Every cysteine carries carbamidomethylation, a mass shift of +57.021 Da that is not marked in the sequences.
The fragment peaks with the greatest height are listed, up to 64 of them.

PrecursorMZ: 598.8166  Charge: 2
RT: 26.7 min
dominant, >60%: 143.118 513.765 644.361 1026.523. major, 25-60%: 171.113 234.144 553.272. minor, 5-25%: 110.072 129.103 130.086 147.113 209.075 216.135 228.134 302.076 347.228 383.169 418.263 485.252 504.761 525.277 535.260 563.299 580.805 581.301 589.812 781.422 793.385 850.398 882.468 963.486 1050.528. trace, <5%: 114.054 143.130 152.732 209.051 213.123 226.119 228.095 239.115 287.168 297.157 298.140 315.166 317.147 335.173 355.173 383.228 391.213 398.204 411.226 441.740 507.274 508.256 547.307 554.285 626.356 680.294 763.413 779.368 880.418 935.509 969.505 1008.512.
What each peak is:
147.113	y1
234.144	y2
347.228	y3
418.263	y4
547.307	y5
644.361	y6
781.422	y7
391.213	y7^2
882.468	y8
441.740	y8^2
969.505	y9
485.252	y9^2
1026.523	y10
513.765	y10^2
563.299	y11^2
171.113	b2
228.134	b3
315.166	b4
553.272	b6
779.368	b8
850.398	b9
963.486	b10
1050.528	b11
129.103	y1-H2O
130.086	y1-NH3
216.135	y2-H2O
626.356	y6-H2O
763.413	y7-H2O
1008.512	y10-H2O
504.761	y10-H2O^2
297.157	b4-H2O
398.204	b5-H2O
535.260	b6-H2O
143.118	a2
525.277	a6
589.812	parent-H2O^2
239.115	internal TH
298.140	internal PEA
383.169	internal GSTH
411.226	internal PEAL
110.072	immonium H
Suggested sequence: AVGSTHPEALSK 99%
PTMs: none | Monoisotopic mass: 1195.6197 Da | Mass error: -0.9 ppm | Explained intensity: 88% | Cleavages seen: 11 of 11 | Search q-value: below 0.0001 | Protein: Phosphoglucosamine mutase (glmM, A0A3Q8CT85) | Location: 217-228 | Measured neutral mass: 1195.619 Da

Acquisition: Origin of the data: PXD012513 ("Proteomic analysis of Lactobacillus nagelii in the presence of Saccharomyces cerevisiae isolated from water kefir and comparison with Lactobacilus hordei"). Peptides were produced with trypsin as the protease. Mass spectrometer Q Exactive HF, fragmentation HCD.